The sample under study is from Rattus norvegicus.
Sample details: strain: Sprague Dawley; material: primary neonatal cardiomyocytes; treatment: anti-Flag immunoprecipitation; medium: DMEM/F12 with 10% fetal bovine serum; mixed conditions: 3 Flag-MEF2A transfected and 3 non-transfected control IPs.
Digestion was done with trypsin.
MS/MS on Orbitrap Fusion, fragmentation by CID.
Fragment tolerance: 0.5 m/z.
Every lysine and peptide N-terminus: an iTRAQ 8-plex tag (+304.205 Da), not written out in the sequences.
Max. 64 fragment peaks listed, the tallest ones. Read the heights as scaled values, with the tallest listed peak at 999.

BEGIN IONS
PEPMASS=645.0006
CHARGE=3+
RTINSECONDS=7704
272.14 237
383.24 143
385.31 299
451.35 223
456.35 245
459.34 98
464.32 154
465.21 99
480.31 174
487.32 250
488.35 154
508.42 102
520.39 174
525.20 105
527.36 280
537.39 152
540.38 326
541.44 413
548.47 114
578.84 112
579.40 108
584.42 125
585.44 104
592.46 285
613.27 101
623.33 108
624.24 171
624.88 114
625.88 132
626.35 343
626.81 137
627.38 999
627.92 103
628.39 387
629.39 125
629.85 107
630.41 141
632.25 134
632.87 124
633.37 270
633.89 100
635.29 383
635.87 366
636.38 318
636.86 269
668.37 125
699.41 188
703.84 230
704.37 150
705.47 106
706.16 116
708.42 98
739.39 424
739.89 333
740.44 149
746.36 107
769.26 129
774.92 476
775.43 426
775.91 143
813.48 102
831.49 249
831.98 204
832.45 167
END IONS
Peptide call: DLQEMAGDEIAALPR
Match confidence: strong
Modifications: only the fixed ones | Elemental formula: C75[13C]7H137N22[15N]O28S | Monoisotopic mass: 1931.9929 Da | Precursor mass error: -6.7 ppm | Bond coverage: 4 of 14 | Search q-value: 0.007 | From protein: 28S ribosomal protein S14, mitochondrial (Mrps14, A0A8I6AAC9) | Residues: 66-80 | Taxon: Rattus norvegicus | Order not shown by the fragments: D1-I10, P14-R15
Peaks accounted for:
272.14,y2
385.31,y3 or y7^2
456.35,y4
527.36,y5
633.37,a3
703.84,b10^2
739.39,b11^2
774.92,b12^2
831.49,b13^2